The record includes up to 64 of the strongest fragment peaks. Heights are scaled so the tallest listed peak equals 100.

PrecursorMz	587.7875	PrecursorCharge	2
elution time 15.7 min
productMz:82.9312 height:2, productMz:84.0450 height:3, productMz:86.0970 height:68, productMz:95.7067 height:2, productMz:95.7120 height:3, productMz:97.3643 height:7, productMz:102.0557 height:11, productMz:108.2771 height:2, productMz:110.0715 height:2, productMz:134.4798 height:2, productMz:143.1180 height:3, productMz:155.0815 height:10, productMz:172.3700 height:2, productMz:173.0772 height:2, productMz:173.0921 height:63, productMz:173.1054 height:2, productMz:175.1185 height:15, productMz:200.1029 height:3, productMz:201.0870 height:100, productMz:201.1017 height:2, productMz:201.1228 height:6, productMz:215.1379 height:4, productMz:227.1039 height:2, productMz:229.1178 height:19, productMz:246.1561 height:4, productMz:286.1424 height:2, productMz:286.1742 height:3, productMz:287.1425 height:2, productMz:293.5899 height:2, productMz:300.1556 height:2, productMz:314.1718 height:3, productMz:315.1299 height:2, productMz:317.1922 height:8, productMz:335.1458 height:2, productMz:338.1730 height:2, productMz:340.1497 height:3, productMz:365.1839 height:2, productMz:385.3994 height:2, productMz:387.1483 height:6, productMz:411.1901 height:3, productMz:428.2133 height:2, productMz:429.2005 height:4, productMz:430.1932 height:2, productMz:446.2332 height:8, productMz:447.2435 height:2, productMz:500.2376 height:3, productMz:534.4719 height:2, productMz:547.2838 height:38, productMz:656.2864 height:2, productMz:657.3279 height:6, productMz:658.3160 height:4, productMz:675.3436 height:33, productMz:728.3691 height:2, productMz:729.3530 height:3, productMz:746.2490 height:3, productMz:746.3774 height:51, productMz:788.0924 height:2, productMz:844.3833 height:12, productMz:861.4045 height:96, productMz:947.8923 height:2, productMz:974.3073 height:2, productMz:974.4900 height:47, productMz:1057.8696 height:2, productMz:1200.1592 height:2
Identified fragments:
175.1185,y1
246.1561,y2
317.1922,y3
446.2332,y4
547.2838,y5
675.3436,y6
338.1730,y6 2+
746.3774,y7
861.4045,y8
974.4900,y9
201.0870,b2
314.1718,b3
429.2005,b4
500.2376,b5
729.3530,b7
657.3279,y6-H2O
658.3160,y6-NH3
728.3691,y7-H2O
365.1839,y7-NH3 2+
844.3833,y8-NH3
411.1901,b4-H2O
173.0921,a2
286.1742,a3
200.1029,internal-AQ
201.1228,internal-ID-CO
229.1178,internal-ID
300.1556,internal-IDA
315.1299,internal-DAQ
428.2133,internal-IDAQ
430.1932,internal-AQTE
84.0450,E-H2O immonium
86.0970,L/I immonium
102.0557,E immonium
Candidates: {"AEIDAQTEAAR": "99%"}
Mods: none; Error: -1.8 ppm; Matched intensity: 89%; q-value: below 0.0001; Protein's organism: Paracoccus denitrificans; Observed mass: 1173.560 Da; Order not fixed by the main ion series: A1-E2

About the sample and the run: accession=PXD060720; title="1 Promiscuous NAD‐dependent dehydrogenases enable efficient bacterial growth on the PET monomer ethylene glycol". The sample under study is from Paracoccus denitrificans SD1. Protease: trypsin. Instrument and fragmentation method: Orbitrap Exploris 480, HCD.